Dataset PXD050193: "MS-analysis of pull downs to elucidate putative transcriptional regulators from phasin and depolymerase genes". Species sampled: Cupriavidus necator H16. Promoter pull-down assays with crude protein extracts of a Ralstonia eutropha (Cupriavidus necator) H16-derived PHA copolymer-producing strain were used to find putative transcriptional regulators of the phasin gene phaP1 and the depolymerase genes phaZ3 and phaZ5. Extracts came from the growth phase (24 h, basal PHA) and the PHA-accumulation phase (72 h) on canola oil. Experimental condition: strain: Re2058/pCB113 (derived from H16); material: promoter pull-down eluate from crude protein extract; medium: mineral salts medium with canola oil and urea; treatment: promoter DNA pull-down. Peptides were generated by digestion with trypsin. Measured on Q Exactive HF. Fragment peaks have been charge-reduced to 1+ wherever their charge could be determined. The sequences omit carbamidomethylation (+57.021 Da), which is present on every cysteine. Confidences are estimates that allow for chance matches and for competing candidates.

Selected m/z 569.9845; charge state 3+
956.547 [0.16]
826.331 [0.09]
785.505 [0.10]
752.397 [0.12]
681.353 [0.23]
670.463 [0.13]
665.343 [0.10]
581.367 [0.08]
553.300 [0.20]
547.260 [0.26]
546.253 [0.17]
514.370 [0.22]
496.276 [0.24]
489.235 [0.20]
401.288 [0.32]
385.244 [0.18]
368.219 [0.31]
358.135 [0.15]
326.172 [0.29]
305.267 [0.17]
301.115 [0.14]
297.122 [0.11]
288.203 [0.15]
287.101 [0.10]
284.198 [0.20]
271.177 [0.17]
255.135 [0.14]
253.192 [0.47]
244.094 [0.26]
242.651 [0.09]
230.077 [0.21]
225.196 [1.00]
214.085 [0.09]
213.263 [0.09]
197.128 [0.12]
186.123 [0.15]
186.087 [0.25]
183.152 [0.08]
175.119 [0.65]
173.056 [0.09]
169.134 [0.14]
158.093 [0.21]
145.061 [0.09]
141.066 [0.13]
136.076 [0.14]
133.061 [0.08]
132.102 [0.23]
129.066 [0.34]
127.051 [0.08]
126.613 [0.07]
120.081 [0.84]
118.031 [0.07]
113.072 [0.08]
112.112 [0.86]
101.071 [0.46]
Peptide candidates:
* [Delta:H(2)C(2)]-LLDQGQAGDNVGLLLR (highly likely, 90%)
Calculated monoisotopic mass: 1706.9315 Da | Precursor error: +0.1 ppm | Share of listed intensity explained: 64% | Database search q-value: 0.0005 | Protein: Elongation factor Tu (tuf1, Q0K5Z9) | Location: 267-282 | Species: Cupriavidus necator | Precursor neutral mass: 1706.932 Da | Order not fixed by the main ion series: L1-L2, G8-N10, V11-G12
Explained peaks:
101.071 → imm Q
112.112 → a1
129.066 → int AG
145.061 → int GD-CO
158.093 → y1-NH3
173.056 → int GD
175.119 → y1
186.087 → int QG
225.196 → a2
230.077 → int DN
244.094 → int DQ
253.192 → b2
271.177 → y2-NH3
284.198 → int GLL
287.101 → int GDN
288.203 → y2
301.115 → int DQG
358.135 → int AGDN
368.219 → b3
401.288 → y3
496.276 → b4
514.370 → y4
553.300 → b5
670.463 → y6
681.353 → b6
752.397 → b7
956.547 → y9